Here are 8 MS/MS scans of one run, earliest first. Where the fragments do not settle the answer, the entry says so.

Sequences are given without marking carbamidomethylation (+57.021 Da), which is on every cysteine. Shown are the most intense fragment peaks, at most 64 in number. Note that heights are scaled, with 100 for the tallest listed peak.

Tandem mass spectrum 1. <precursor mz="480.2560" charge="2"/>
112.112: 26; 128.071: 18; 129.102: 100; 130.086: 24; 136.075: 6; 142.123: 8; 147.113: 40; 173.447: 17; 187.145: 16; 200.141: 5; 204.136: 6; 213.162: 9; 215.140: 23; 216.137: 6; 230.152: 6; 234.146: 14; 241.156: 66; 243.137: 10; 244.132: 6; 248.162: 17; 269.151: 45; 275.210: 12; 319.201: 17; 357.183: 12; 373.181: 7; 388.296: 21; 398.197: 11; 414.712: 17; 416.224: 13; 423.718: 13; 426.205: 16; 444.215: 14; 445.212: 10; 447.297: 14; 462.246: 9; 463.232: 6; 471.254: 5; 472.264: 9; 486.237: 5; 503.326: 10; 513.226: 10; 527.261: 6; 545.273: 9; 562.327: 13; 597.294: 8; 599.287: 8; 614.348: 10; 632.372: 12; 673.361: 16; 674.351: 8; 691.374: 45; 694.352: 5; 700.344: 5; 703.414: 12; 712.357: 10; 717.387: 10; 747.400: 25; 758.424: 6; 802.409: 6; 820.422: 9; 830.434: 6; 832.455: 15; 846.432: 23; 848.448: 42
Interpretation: unassigned

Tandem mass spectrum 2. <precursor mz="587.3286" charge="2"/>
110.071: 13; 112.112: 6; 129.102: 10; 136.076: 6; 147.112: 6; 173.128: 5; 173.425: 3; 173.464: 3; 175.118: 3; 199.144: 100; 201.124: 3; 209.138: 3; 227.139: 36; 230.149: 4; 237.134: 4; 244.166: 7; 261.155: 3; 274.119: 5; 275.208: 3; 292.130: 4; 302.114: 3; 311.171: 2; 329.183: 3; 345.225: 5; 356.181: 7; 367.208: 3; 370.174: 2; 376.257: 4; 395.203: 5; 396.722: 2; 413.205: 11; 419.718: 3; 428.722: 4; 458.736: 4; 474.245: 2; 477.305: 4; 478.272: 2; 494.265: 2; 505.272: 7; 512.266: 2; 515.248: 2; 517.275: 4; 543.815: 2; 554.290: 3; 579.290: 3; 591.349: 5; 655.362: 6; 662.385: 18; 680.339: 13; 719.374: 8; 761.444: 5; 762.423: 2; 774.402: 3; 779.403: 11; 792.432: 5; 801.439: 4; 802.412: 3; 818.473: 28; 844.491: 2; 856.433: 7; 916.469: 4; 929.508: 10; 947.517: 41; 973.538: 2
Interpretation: [Delta:H(2)C(2)]-SLEGVANTTKK
Match confidence: low, 40%
Close rivals: anything else [low, 60%]
Peak identities:
110.071: 13 = ?; 112.112: 6 = ?; 129.102: 10 = y1-H2O; 136.076: 6 = ?; 147.112: 6 = y1; 173.128: 5 = ?; 173.425: 3 = ?; 173.464: 3 = ?; 175.118: 3 = ?; 199.144: 100 = a2; 201.124: 3 = ?; 209.138: 3 = ?; 227.139: 36 = b2; 230.149: 4 = int. TK; 237.134: 4 = ?; 244.166: 7 = ?; 261.155: 3 = ?; 274.119: 5 = ?; 275.208: 3 = y2; 292.130: 4 = ?; 302.114: 3 = ?; 311.171: 2 = ?; 329.183: 3 = ?; 345.225: 5 = ?; 356.181: 7 = b3; 367.208: 3 = ?; 370.174: 2 = ?; 376.257: 4 = y3; 395.203: 5 = ?; 396.722: 2 = ?; 413.205: 11 = b4; 419.718: 3 = ?; 428.722: 4 = ?; 458.736: 4 = ?; 474.245: 2 = ?; 477.305: 4 = y4; 478.272: 2 = ?; 494.265: 2 = b5-H2O; 505.272: 7 = b10-H2O^2+; 512.266: 2 = b5; 515.248: 2 = ?; 517.275: 4 = ?; 543.815: 2 = ?; 554.290: 3 = ?; 579.290: 3 = ?; 591.349: 5 = y5; 655.362: 6 = ?; 662.385: 18 = y6; 680.339: 13 = ?; 719.374: 8 = ?; 761.444: 5 = y7; 762.423: 2 = ?; 774.402: 3 = ?; 779.403: 11 = ?; 792.432: 5 = ?; 801.439: 4 = y8-NH3; 802.412: 3 = ?; 818.473: 28 = y8; 844.491: 2 = ?; 856.433: 7 = ?; 916.469: 4 = ?; 929.508: 10 = y9-H2O; 947.517: 41 = y9; 973.538: 2 = ?

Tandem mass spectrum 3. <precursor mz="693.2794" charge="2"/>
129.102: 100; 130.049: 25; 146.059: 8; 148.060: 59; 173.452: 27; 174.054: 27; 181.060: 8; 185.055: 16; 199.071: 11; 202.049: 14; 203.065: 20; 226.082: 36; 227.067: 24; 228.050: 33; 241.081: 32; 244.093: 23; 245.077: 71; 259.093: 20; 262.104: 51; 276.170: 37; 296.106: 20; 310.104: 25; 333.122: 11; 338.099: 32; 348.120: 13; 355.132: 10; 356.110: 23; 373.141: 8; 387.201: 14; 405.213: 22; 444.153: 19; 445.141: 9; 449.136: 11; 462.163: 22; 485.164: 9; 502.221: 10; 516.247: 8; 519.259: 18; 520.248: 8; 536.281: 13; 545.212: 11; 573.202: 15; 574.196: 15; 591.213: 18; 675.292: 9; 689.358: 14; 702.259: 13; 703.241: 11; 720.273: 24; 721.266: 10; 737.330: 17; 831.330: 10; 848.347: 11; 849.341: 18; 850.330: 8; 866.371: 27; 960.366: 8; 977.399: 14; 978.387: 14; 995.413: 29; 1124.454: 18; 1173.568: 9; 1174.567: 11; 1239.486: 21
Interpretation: FKENW[Dioxidation]EEENE
Match confidence: high, 90%
Close rivals: -
Peak identities:
129.102: 100 = ?; 130.049: 25 = y1-H2O; 146.059: 8 = ?; 148.060: 59 = y1; 173.452: 27 = ?; 174.054: 27 = ?; 181.060: 8 = ?; 185.055: 16 = ?; 199.071: 11 = ?; 202.049: 14 = ?; 203.065: 20 = ?; 226.082: 36 = ?; 227.067: 24 = ?; 228.050: 33 = ?; 241.081: 32 = ?; 244.093: 23 = y2-H2O; 245.077: 71 = y2-NH3; 259.093: 20 = ?; 262.104: 51 = y2; 276.170: 37 = b2; 296.106: 20 = ?; 310.104: 25 = ?; 333.122: 11 = ?; 338.099: 32 = ?; 348.120: 13 = ?; 355.132: 10 = ?; 356.110: 23 = ?; 373.141: 8 = y3-H2O; 387.201: 14 = b3-H2O; 405.213: 22 = b3; 444.153: 19 = int. ENW[Dioxidation]-H2O; 445.141: 9 = ?; 449.136: 11 = ?; 462.163: 22 = int. ENW[Dioxidation]; 485.164: 9 = ?; 502.221: 10 = ?; 516.247: 8 = ?; 519.259: 18 = b4; 520.248: 8 = ?; 536.281: 13 = ?; 545.212: 11 = ?; 573.202: 15 = ?; 574.196: 15 = ?; 591.213: 18 = ?; 675.292: 9 = ?; 689.358: 14 = ?; 702.259: 13 = ?; 703.241: 11 = ?; 720.273: 24 = ?; 721.266: 10 = ?; 737.330: 17 = b5; 831.330: 10 = ?; 848.347: 11 = b6-H2O; 849.341: 18 = b6-NH3; 850.330: 8 = ?; 866.371: 27 = b6; 960.366: 8 = ?; 977.399: 14 = b7-H2O; 978.387: 14 = b7-NH3; 995.413: 29 = b7; 1124.454: 18 = b8; 1173.568: 9 = ?; 1174.567: 11 = ?; 1239.486: 21 = ?

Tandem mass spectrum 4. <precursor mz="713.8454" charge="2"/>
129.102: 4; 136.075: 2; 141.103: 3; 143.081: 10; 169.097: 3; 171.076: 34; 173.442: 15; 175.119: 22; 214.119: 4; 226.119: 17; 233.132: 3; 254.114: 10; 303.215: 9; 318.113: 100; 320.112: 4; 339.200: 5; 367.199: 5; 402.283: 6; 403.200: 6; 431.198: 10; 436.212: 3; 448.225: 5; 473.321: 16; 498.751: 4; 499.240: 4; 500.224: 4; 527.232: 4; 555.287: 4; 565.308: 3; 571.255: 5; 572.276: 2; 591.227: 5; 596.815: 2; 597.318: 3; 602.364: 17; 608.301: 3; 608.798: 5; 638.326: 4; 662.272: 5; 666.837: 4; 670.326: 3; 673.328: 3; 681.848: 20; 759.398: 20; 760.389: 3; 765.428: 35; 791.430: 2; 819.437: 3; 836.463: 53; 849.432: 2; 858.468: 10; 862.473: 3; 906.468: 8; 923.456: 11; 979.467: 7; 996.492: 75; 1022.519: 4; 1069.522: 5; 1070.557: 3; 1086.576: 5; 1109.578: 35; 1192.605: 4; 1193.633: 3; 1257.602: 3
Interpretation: [Delta:H(2)C(2)]-SGM[Oxidation]LCAYEAVKR
Match confidence: high, 85%
Close rivals: anything else [very low, 15%]
Peak identities:
129.102: 4 = ?; 136.075: 2 = imm Y; 141.103: 3 = ?; 143.081: 10 = a2; 169.097: 3 = ?; 171.076: 34 = b2; 173.442: 15 = ?; 175.119: 22 = y1; 214.119: 4 = ?; 226.119: 17 = ?; 233.132: 3 = ?; 254.114: 10 = b3-CH4SO; 303.215: 9 = y2; 318.113: 100 = b3; 320.112: 4 = ?; 339.200: 5 = ?; 367.199: 5 = b4-CH4SO; 402.283: 6 = y3; 403.200: 6 = a4; 431.198: 10 = b4; 436.212: 3 = ?; 448.225: 5 = ?; 473.321: 16 = y4; 498.751: 4 = y8^2+; 499.240: 4 = ?; 500.224: 4 = ?; 527.232: 4 = b5-CH4SO; 555.287: 4 = y9^2+; 565.308: 3 = ?; 571.255: 5 = ?; 572.276: 2 = ?; 591.227: 5 = b5; 596.815: 2 = ?; 597.318: 3 = ?; 602.364: 17 = y5; 608.301: 3 = ?; 608.798: 5 = ?; 638.326: 4 = ?; 662.272: 5 = b6; 666.837: 4 = ?; 670.326: 3 = ?; 673.328: 3 = ?; 681.848: 20 = precursor-CH4SO^2+; 759.398: 20 = ?; 760.389: 3 = ?; 765.428: 35 = y6; 791.430: 2 = ?; 819.437: 3 = y7-NH3; 836.463: 53 = y7; 849.432: 2 = ?; 858.468: 10 = ?; 862.473: 3 = ?; 906.468: 8 = ?; 923.456: 11 = ?; 979.467: 7 = y8-NH3; 996.492: 75 = y8; 1022.519: 4 = ?; 1069.522: 5 = ?; 1070.557: 3 = ?; 1086.576: 5 = ?; 1109.578: 35 = y9; 1192.605: 4 = ?; 1193.633: 3 = ?; 1257.602: 3 = ?

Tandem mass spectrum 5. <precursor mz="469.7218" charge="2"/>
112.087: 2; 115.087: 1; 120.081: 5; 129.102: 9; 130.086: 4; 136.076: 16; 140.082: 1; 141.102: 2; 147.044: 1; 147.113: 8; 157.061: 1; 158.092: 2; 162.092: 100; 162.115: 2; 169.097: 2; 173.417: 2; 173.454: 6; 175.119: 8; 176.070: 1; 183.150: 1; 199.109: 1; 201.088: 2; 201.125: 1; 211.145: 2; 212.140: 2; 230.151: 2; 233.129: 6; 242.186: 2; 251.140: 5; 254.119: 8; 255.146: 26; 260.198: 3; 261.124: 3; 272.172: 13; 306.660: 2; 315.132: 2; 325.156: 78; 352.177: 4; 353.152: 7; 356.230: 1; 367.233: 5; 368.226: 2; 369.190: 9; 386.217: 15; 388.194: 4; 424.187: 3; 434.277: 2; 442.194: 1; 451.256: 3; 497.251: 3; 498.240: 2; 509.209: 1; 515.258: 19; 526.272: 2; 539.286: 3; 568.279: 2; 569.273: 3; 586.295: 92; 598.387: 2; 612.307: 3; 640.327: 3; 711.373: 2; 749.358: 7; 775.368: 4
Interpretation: [Delta:H(2)C(2)]-YYAENPR
Match confidence: high, 85%
Close rivals: anything else [very low, 15%]
Peak identities:
112.087: 2 = imm R-NH3; 115.087: 1 = ?; 120.081: 5 = ?; 129.102: 9 = ?; 130.086: 4 = ?; 136.076: 16 = imm Y; 140.082: 1 = ?; 141.102: 2 = ?; 147.044: 1 = ?; 147.113: 8 = ?; 157.061: 1 = ?; 158.092: 2 = y1-NH3; 162.092: 100 = a1; 162.115: 2 = ?; 169.097: 2 = ?; 173.417: 2 = ?; 173.454: 6 = ?; 175.119: 8 = y1; 176.070: 1 = ?; 183.150: 1 = ?; 199.109: 1 = ?; 201.088: 2 = int. AE; 201.125: 1 = ?; 211.145: 2 = ?; 212.140: 2 = ?; 230.151: 2 = ?; 233.129: 6 = ?; 242.186: 2 = ?; 251.140: 5 = ?; 254.119: 8 = ?; 255.146: 26 = y2-NH3; 260.198: 3 = ?; 261.124: 3 = ?; 272.172: 13 = y2; 306.660: 2 = ?; 315.132: 2 = int. AEN; 325.156: 78 = a2; 352.177: 4 = ?; 353.152: 7 = b2; 356.230: 1 = ?; 367.233: 5 = ?; 368.226: 2 = ?; 369.190: 9 = y3-NH3; 386.217: 15 = y3; 388.194: 4 = ?; 424.187: 3 = b3; 434.277: 2 = ?; 442.194: 1 = ?; 451.256: 3 = ?; 497.251: 3 = y4-H2O; 498.240: 2 = ?; 509.209: 1 = ?; 515.258: 19 = y4; 526.272: 2 = ?; 539.286: 3 = ?; 568.279: 2 = ?; 569.273: 3 = y5-NH3; 586.295: 92 = y5; 598.387: 2 = ?; 612.307: 3 = ?; 640.327: 3 = ?; 711.373: 2 = ?; 749.358: 7 = y6; 775.368: 4 = ?

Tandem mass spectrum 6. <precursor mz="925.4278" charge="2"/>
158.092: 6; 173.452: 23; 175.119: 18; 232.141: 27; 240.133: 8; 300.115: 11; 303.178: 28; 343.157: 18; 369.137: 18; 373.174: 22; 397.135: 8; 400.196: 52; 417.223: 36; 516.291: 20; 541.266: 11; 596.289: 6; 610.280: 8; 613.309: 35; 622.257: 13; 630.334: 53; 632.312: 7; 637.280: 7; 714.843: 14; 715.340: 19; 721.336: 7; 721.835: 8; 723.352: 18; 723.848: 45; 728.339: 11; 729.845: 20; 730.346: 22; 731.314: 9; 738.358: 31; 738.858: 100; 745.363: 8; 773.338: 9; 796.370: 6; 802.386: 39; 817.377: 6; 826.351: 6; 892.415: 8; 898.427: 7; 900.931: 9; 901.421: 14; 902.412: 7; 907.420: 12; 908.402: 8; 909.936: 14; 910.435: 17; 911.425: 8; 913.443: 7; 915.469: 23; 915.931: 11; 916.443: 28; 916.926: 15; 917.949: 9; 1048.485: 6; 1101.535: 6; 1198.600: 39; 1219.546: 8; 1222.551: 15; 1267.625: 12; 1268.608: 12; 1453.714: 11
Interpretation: KEDPASPWLGDNVNAGR, carrying an aluminium ion in place of three protons (+23.958 Da) at an undetermined site
Match confidence: high, 90%
Close rivals: -
Peak identities:
158.092: 6 = y1-NH3; 173.452: 23 = ?; 175.119: 18 = y1; 232.141: 27 = y2; 240.133: 8 = b2-H2O; 300.115: 11 = ?; 303.178: 28 = y3; 343.157: 18 = ?; 369.137: 18 = a3; 373.174: 22 = ?; 397.135: 8 = b3; 400.196: 52 = y4-NH3; 417.223: 36 = y4; 516.291: 20 = y5; 541.266: 11 = ?; 596.289: 6 = ?; 610.280: 8 = ?; 613.309: 35 = y6-NH3; 622.257: 13 = ?; 630.334: 53 = y6; 632.312: 7 = ?; 637.280: 7 = ?; 714.843: 14 = ?; 715.340: 19 = ?; 721.336: 7 = ?; 721.835: 8 = ?; 723.352: 18 = ?; 723.848: 45 = ?; 728.339: 11 = y7-NH3; 729.845: 20 = ?; 730.346: 22 = ?; 731.314: 9 = ?; 738.358: 31 = ?; 738.858: 100 = ?; 745.363: 8 = y7; 773.338: 9 = ?; 796.370: 6 = ?; 802.386: 39 = y8; 817.377: 6 = ?; 826.351: 6 = ?; 892.415: 8 = ?; 898.427: 7 = ?; 900.931: 9 = ?; 901.421: 14 = ?; 902.412: 7 = ?; 907.420: 12 = ?; 908.402: 8 = ?; 909.936: 14 = ?; 910.435: 17 = ?; 911.425: 8 = ?; 913.443: 7 = ?; 915.469: 23 = y9; 915.931: 11 = ?; 916.443: 28 = ?; 916.926: 15 = ?; 917.949: 9 = ?; 1048.485: 6 = ?; 1101.535: 6 = ?; 1198.600: 39 = y11; 1219.546: 8 = ?; 1222.551: 15 = ?; 1267.625: 12 = y12-H2O; 1268.608: 12 = y12-NH3; 1453.714: 11 = y14

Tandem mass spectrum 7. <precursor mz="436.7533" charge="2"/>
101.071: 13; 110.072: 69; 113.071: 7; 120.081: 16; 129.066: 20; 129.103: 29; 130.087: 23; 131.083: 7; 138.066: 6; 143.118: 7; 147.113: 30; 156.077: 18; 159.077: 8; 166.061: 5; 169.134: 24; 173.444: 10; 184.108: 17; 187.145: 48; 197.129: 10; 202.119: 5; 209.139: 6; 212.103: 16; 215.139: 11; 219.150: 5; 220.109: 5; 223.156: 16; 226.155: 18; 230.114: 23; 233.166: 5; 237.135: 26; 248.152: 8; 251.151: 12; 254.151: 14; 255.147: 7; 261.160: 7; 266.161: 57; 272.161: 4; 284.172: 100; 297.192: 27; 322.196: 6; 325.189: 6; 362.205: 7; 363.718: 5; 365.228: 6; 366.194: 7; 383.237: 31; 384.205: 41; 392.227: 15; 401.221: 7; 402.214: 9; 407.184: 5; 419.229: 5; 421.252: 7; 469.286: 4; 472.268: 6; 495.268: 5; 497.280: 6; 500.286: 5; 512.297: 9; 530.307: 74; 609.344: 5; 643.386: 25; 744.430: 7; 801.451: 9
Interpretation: AGTIFVHK
Match confidence: very high, 99%
Close rivals: -
Peak identities:
101.071: 13 = a2; 110.072: 69 = imm H; 113.071: 7 = ?; 120.081: 16 = imm F; 129.066: 20 = b2; 129.103: 29 = y1-H2O; 130.087: 23 = y1-NH3; 131.083: 7 = ?; 138.066: 6 = ?; 143.118: 7 = ?; 147.113: 30 = y1; 156.077: 18 = ?; 159.077: 8 = int. GT; 166.061: 5 = ?; 169.134: 24 = ?; 173.444: 10 = ?; 184.108: 17 = ?; 187.145: 48 = int. TI-CO; 197.129: 10 = int. TI-H2O; 202.119: 5 = a3; 209.139: 6 = int. VH-CO; 212.103: 16 = b3-H2O; 215.139: 11 = int. TI; 219.150: 5 = ?; 220.109: 5 = ?; 223.156: 16 = ?; 226.155: 18 = ?; 230.114: 23 = b3; 233.166: 5 = ?; 237.135: 26 = int. VH; 248.152: 8 = ?; 251.151: 12 = ?; 254.151: 14 = int. GTI-H2O; 255.147: 7 = ?; 261.160: 7 = int. IF; 266.161: 57 = y2-H2O; 272.161: 4 = int. GTI; 284.172: 100 = y2; 297.192: 27 = ?; 322.196: 6 = y5^2+; 325.189: 6 = b4-H2O; 362.205: 7 = int. TIF; 363.718: 5 = y6-H2O^2+; 365.228: 6 = y3-H2O; 366.194: 7 = ?; 383.237: 31 = y3; 384.205: 41 = ?; 392.227: 15 = y7-H2O^2+; 401.221: 7 = ?; 402.214: 9 = ?; 407.184: 5 = ?; 419.229: 5 = int. GTIF; 421.252: 7 = ?; 469.286: 4 = ?; 472.268: 6 = ?; 495.268: 5 = ?; 497.280: 6 = ?; 500.286: 5 = ?; 512.297: 9 = y4-H2O; 530.307: 74 = y4; 609.344: 5 = ?; 643.386: 25 = y5; 744.430: 7 = y6; 801.451: 9 = y7

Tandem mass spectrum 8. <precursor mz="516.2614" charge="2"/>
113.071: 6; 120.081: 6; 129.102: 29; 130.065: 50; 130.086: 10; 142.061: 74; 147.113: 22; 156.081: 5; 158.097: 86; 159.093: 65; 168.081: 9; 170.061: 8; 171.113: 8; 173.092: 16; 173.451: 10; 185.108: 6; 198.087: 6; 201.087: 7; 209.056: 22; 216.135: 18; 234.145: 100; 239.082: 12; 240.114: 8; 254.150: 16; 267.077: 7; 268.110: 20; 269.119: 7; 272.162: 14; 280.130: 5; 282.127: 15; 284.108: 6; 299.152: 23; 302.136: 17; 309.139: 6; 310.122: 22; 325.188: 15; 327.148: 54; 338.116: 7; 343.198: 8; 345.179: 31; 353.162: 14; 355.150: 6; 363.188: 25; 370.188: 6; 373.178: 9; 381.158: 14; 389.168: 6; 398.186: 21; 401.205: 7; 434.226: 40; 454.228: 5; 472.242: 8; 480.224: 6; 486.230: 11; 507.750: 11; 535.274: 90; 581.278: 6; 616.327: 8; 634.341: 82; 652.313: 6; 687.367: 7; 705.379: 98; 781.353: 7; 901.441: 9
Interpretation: unidentified

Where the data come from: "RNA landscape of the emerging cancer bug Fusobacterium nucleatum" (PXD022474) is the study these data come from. The sample was sourced from Fusobacterium nucleatum subsp. nucleatum ATCC 23726. Proteins alkylated, acetone precipitated and trypsin digested; peptides desalted and analysed by nano LC-MS/MS on an Orbitrap Fusion with PicoView ion source. Sample conditions: strain: ATCC 23726. The digesting enzyme was trypsin. MS2 spectra: HCD, acquired on Orbitrap Fusion.